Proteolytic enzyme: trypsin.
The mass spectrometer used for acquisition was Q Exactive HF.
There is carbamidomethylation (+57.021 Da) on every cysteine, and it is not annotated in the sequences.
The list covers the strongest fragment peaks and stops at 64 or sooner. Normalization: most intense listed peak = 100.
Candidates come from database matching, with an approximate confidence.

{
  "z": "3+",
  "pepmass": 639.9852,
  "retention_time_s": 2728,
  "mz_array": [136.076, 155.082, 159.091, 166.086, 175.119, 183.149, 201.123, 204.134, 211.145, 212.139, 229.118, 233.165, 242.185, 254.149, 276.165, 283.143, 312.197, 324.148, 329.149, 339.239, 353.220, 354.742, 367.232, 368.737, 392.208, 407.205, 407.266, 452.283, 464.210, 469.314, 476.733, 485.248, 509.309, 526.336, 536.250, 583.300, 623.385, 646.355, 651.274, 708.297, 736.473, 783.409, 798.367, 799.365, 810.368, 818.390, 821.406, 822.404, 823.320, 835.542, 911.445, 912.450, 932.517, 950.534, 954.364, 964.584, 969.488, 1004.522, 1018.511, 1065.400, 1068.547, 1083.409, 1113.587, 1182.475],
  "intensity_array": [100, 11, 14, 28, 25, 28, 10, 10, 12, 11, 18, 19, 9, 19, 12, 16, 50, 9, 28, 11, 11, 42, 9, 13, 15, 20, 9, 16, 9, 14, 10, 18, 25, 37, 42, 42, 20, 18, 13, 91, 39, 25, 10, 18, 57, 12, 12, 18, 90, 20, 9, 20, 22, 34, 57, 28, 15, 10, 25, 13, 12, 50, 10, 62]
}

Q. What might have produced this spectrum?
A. IKVANPIVEMDGDEMTR - almost certain, 99%

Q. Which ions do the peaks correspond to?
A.
y1+	175.119
internal-PI-CO	183.149
internal-VE-CO	201.123
internal-PI	211.145
internal-VE	229.118
b2+	242.185
y2+	276.165
b6++	312.197
b7++	368.737
y3+	407.205
b5-NH3+	509.309
b5+	526.336
y4+	536.250
b6+	623.385
y5+	651.274
y6+	708.297
b7+	736.473
y7+	823.320
b8+	835.542
y8+	954.364
b9+	964.584
y9-H2O+	1065.400
y9+	1083.409
y10+	1182.475
Further peaks fit a co-eluting peptide: KLVQPPEGTYF, charge 2, m/z 639.84; its peaks: y1+ 166.086, y2+ 329.149, b4+ 469.314, y7+ 810.368, b9+ 950.534, b10+ 1113.587